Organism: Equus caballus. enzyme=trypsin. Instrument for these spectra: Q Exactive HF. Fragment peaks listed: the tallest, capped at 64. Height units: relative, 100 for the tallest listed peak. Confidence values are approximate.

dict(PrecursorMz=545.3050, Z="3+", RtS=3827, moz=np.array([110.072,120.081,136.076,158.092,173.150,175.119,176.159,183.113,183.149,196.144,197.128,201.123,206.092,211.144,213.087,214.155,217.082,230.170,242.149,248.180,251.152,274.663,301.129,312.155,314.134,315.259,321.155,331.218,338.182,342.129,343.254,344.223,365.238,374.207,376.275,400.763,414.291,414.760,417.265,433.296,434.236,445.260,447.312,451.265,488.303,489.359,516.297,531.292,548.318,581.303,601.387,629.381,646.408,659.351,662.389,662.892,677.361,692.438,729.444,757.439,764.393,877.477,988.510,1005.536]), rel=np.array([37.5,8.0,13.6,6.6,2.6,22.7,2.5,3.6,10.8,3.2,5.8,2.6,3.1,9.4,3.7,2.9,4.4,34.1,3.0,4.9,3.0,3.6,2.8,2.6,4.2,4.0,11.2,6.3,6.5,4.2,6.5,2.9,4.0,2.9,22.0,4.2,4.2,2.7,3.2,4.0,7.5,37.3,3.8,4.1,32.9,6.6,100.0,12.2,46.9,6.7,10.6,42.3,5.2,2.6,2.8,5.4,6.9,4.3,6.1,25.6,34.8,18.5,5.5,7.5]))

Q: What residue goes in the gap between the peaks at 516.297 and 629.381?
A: The difference is 113.084, which corresponds to leucine or isoleucine (L/I), residue mass 113.084.

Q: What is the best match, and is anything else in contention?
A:
1) [TMT6plex]-TNALQISEPLYR - near certain

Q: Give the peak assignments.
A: 136.076 immonium Y, 158.092 y1-NH3, 175.119 y1, 183.113 int IS-H2O, 183.149 int PL-CO, 201.123 int IS, 211.144 int PL, 214.155 int LQ-CO, 217.082 int SE, 230.170 cleaved tag, 242.149 int LQ, 274.663 y4++, 314.134 int SEP, 321.155 y2-NH3, 331.218 b1, 338.182 y2, 374.207 int PLY, 417.265 a2, 434.236 y3-NH3, 445.260 b2, 451.265 y3, 488.303 a3, 516.297 b3, 531.292 y4-NH3, 548.318 y4, 601.387 a4, 629.381 b4, 659.351 y5-H2O, 677.361 y5, 729.444 a5, 757.439 b5, 764.393 y6, 877.477 y7, 988.510 y8-NH3, 1005.536 y8